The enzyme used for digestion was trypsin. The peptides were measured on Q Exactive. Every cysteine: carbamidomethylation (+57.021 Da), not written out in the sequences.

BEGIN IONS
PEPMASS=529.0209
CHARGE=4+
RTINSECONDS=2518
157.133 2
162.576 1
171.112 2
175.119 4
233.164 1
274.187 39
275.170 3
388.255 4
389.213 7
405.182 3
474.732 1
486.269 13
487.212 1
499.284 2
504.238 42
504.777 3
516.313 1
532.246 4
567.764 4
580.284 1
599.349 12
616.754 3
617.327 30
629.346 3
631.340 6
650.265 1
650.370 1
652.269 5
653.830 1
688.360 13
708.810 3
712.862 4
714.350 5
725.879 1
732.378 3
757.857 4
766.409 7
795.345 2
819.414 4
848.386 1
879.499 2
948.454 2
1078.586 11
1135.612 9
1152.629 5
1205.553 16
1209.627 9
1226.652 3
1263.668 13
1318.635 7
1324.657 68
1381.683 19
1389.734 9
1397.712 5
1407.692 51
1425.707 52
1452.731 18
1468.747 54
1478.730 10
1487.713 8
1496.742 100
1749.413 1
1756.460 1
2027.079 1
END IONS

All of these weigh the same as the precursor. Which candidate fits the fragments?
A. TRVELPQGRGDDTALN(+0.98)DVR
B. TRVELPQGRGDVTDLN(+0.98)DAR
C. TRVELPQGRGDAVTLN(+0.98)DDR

Selected: A, TRVELPQGRGDDTALN(+0.98)DVR.

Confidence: high, 99%
Peak annotations:
175.119: y1
274.187: y2
389.213: y3
504.238: y4
617.327: y5
688.360: y6
757.857: y14++
486.269: b4
599.349: b5
1209.627: b11
1324.657: b12
1425.707: b13
1496.742: b14
487.212: y4-NH3
653.830: b12-H2O++
1407.692: b13-H2O
1478.730: b14-H2O
1397.712: a13
1468.747: a14